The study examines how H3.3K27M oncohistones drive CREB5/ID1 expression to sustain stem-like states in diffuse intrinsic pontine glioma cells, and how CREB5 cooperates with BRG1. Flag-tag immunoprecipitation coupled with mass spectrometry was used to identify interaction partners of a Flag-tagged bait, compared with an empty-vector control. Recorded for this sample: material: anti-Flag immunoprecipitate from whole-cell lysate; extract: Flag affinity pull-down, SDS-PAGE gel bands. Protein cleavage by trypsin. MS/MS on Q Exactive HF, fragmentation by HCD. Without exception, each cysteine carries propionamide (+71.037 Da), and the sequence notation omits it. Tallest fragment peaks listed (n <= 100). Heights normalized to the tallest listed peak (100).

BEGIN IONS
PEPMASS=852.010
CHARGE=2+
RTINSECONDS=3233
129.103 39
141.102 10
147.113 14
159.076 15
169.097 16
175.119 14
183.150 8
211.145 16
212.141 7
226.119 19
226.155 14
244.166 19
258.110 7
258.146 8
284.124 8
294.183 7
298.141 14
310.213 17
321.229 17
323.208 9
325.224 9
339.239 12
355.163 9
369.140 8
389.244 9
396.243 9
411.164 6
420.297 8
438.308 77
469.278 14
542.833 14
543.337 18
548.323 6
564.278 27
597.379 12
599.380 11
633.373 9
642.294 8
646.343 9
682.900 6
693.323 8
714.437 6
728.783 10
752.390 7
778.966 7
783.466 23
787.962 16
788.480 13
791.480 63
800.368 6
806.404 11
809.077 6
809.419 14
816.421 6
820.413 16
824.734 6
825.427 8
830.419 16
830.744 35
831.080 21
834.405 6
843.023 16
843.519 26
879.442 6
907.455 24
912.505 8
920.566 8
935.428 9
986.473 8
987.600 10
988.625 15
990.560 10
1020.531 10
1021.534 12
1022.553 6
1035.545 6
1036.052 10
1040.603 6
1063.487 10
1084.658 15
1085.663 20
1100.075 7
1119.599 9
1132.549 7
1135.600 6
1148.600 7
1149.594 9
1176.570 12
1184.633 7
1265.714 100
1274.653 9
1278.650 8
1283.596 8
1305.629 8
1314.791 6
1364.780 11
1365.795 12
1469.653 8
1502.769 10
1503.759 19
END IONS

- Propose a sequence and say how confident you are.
  KPIVPQKEPSPLLEK
Conf.: near certain

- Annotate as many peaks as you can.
  147.113 = y1; 389.244 = y3; 599.380 = y5; 783.466 = y7; 912.505 = y8; 1040.603 = y9; 1265.714 = y11; 1364.780 = y12; 682.900 = y12^2+; 787.962 = y14^2+; 226.155 = b2; 339.239 = b3; 438.308 = b4; 920.566 = b8; 1314.791 = b12; 714.437 = b13^2+; 778.966 = b14^2+; 129.103 = y1-H2O; 258.146 = y2-H2O; 321.229 = b3-H2O; 420.297 = b4-H2O; 310.213 = int. PIV; 1365.795 = y12 M+1

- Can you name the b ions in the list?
  b2, b3, b4, b8, b12, b13 and b14.

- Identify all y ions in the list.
  y1, y3, y5, y7, y8, y9, y11, y12 and y14.

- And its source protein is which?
  Protein polybromo-1 (PBRM1, Q86U86), residues 1293 to 1307.